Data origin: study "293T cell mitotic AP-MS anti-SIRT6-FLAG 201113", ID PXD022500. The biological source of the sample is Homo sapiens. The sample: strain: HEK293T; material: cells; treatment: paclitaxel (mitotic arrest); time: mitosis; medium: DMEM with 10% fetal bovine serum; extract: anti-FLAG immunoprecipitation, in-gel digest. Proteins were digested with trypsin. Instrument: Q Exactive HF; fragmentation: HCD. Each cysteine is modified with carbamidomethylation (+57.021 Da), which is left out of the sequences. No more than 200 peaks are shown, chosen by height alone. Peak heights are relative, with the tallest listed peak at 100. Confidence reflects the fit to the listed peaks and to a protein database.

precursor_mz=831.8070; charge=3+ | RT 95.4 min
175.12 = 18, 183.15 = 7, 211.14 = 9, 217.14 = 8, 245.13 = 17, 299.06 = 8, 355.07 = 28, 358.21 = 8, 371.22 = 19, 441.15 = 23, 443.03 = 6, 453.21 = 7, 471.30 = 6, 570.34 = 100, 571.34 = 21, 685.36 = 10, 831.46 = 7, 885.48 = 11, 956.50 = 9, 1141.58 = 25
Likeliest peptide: MIILPLVVCSLIGGAASLDPGALGR - 90%
Molecular formula: C111H193N29O31S2 | Precursor mass error: +5.3 ppm | Share of listed intensity explained: 72% | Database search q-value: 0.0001 | From protein: Neutral amino acid transporter B(0) (SLC1A5, Q15758)
Marked peaks: 175.12 is y1 +R, 570.34 is y6, 685.36 is y7 +D, 885.48 is y9 +SL, 956.50 is y10 +A, 1141.58 is y13 +GGA, 245.13 is b2 +MI, 358.21 is b3 +I, 471.30 is b4 +L, 217.14 is a2, 183.15 is int LP-CO, 211.14 is int LP, 571.34 is y6 13C